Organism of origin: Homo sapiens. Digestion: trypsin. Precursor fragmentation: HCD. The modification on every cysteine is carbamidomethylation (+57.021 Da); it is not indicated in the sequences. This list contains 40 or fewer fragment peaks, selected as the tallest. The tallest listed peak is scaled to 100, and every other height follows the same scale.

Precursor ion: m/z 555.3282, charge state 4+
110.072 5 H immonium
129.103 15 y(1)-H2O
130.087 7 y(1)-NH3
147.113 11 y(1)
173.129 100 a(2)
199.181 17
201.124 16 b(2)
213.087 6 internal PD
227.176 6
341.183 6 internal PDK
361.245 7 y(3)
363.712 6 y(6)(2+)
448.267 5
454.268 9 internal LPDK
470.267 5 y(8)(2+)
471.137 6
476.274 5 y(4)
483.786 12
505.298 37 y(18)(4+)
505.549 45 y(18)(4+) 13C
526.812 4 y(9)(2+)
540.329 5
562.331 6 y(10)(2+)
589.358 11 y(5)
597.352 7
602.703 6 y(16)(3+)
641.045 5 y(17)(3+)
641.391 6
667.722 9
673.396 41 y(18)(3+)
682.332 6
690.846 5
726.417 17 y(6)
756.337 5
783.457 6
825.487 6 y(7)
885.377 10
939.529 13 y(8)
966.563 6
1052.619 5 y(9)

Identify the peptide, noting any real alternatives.
#1 SLPDKLKAEIAINVHLDTLK (confident)